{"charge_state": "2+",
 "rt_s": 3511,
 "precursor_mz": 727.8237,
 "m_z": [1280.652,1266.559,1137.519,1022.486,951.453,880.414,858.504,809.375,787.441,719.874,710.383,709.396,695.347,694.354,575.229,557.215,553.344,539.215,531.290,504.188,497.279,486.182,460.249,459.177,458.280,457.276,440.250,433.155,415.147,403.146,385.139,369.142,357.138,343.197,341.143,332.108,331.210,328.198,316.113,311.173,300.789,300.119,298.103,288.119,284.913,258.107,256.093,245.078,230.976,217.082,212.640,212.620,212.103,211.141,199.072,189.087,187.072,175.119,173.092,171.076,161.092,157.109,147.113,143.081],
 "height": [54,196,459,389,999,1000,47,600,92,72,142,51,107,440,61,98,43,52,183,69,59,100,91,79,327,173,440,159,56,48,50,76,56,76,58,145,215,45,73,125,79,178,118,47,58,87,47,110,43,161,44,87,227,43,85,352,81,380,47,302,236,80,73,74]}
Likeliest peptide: TSEDAAADYAEGVR
Certainty: almost certain, 99%
Modified residues: none; Chemical formula: C59H91N17O26; Calculated mass: 1453.6321 Da; Matched intensity: 72%; Cleavages seen: 11 of 13; Observed mass: 1453.633 Da; Order taken from the database: T1-S2, G12-V13
Annotated peaks:
| m/z | ion |
|---|---|
| 143.081 | internal-AA |
| 157.109 | y1-H2O |
| 161.092 | a2 |
| 171.076 | b2-H2O |
| 175.119 | y1 |
| 187.072 | internal-DA |
| 189.087 | b2 |
| 199.072 | internal-SE-H2O |
| 217.082 | internal-SE |
| 245.078 | internal-ED |
| 258.107 | internal-DAA |
| 298.103 | internal-EDA-H2O |
| 300.119 | b3-H2O |
| 316.113 | internal-EDA |
| 331.210 | y3 |
| 332.108 | internal-SED |
| 403.146 | internal-SEDA |
| 415.147 | b4-H2O |
| 433.155 | b4 |
| 460.249 | y4 |
| 486.182 | b5-H2O |
| 504.188 | b5 |
| 531.290 | y5 |
| 557.215 | b6-H2O |
| 575.229 | b6 |
| 694.354 | y6 |
| 809.375 | y7 |
| 880.414 | y8 |
| 951.453 | y9 |
| 1022.486 | y10 |
| 1137.519 | y11 |
| 1266.559 | y12 |

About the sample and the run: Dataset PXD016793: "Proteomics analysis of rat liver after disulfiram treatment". The sample was sourced from Rattus norvegicus. The digestion used trypsin. MS/MS on Q Exactive, fragmentation by HCD.